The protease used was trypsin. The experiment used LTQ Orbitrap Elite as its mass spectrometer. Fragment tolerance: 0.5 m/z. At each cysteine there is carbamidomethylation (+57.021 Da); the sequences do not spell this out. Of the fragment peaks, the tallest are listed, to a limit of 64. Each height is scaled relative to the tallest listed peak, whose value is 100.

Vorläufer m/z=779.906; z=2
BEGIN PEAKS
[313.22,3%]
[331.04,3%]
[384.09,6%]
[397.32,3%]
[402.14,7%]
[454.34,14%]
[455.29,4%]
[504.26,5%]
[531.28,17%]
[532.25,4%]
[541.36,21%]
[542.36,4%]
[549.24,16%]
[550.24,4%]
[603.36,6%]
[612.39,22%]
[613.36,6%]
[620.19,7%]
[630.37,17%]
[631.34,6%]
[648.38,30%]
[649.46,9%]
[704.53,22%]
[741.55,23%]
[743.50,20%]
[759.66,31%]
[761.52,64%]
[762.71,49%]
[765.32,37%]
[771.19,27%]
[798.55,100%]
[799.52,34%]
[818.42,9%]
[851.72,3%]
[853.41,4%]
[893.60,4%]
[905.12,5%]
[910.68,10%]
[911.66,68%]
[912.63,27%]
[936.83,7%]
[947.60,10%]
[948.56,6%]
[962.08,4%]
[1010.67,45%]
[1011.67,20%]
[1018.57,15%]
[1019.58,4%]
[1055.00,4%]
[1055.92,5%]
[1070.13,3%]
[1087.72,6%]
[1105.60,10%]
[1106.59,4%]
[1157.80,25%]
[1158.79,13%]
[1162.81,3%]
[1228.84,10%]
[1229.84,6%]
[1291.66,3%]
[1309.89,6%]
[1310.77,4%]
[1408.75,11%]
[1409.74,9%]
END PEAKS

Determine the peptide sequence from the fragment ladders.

The neutral mass is 1557.797 Da for the 2+ precursor at m/z 779.906.

Stepping through the y ions from the C-terminus, beginning from water plus a proton (19.018):
y ion 397.32: +378.30 = unidentified residues
y ion 454.34: +57.02 = G
y ion 541.36: +87.02 = S
y ion 612.39: +71.03 = A
y ion 741.55: +129.16 = E
y ion 798.55: +57.00 = G
y ion 911.66: +113.11 = L/I
y ion 1010.67: +99.01 = V
y ion 1157.80: +147.13 = F
y ion 1228.84: +71.04 = A
MH+ minus the last y ion: 329.96 = unidentified residues

b ladder, starting at 1.007 for a proton, read from the N-terminus:
b ion 331.04: +330.03 = unidentified residues
b ion 402.14: +71.10 = A
b ion 549.24: +147.10 = F
b ion 648.38: +99.14 = V
b ion 761.52: +113.14 = L/I
b ion 818.42: +56.90 = G
b ion 947.60: +129.18 = E
b ion 1018.57: +70.97 = A
b ion 1105.60: +87.03 = S
b ion 1162.81: +57.21 = G
b ion 1309.89: +147.08 = F
b ion 1408.75: +98.86 = V
Taking water and the last b ion from MH+ leaves 132.04 = unidentified residues

Partial sequence: {330.03}AFVLGEASGFV{132.04}. Each L may be isoleucine.

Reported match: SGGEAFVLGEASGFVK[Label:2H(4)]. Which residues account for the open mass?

The gap of 330.03 is SGGE, calculated 330.118.
The gap of 132.04 is K[Label:2H(4)], calculated 132.120.
The peptide's calculated mass is 1557.798 Da.

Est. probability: 99%
Assigned peaks:
- 397.32: y3
- 454.34: y4
- 541.36: y5
- 612.39: y6
- 741.55: y7
- 798.55: y8
- 911.66: y9
- 1010.67: y10
- 1157.80: y11
- 1228.84: y12
- 331.04: b4
- 402.14: b5
- 549.24: b6
- 648.38: b7
- 761.52: b8
- 818.42: b9
- 947.60: b10
- 1018.57: b11
- 1105.60: b12
- 1162.81: b13
- 1309.89: b14
- 1408.75: b15
- 893.60: y9-H2O
- 313.22: b4-H2O
- 384.09: b5-H2O
- 531.28: b6-H2O
- 630.37: b7-H2O
- 743.50: b8-H2O
- 1087.72: b12-H2O
- 1291.66: b14-H2O
- 771.19: precursor-H2O 2+
- 455.29: y4 iso1
- 532.25: b6-H2O iso1
- 542.36: y5 iso1
- 550.24: b6 iso1
- 613.36: y6 iso1
- 631.34: b7-H2O iso1
- 649.46: b7 iso1
- 799.52: y8 iso1
- 912.63: y9 iso1
- 948.56: b10 iso1
- 1011.67: y10 iso1
- 1019.58: b11 iso1
- 1106.59: b12 iso1
- 1158.79: y11 iso1
- 1229.84: y12 iso1
- 1310.77: b14 iso1
- 1409.74: b15 iso1